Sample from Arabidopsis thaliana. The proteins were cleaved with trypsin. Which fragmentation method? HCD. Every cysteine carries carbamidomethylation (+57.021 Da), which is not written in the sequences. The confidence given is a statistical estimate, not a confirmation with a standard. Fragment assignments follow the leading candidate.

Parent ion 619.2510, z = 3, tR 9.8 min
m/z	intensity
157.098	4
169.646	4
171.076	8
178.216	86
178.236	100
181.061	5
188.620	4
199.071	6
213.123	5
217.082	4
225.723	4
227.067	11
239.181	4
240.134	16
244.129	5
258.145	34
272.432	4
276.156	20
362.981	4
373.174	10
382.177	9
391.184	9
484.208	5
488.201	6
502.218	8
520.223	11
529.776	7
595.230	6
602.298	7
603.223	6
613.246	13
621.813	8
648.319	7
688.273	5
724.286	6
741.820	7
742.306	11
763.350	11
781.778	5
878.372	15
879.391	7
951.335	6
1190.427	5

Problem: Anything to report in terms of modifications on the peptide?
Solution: No reportable modification.

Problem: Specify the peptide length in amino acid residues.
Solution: 15 residues long.

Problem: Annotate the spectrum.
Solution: 217.082 a2, 227.067 b2-H2O, 258.145 y2-H2O, 276.156 y2, 373.174 y3-H2O, 382.177 y6++, 391.184 y3, 484.208 b4-H2O, 488.201 int(DDKE), 502.218 b4, 520.223 y4, 613.246 y10++, 648.319 y5, 724.286 b12-H2O++, 741.820 y12++, 763.350 y6, 878.372 y7, 1190.427 b10-H2O

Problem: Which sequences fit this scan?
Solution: EDEKEESMDDKEDEK - 99%

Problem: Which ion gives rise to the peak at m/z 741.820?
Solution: That's y12++ at m/z 741.820, in other words the last 12 residues (KEESMDDKEDEK), charge 2+.

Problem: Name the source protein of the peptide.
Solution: DEK domain-containing chromatin-associated protein 4 (DEK4, F4K4Y5), residues 254 to 268 (shared; other genes: 3).

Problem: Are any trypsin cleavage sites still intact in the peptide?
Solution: Uncut after K4 and K11; total 2.

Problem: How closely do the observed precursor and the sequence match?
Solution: The error is -0.1 ppm, given a calculated m/z of 619.2510.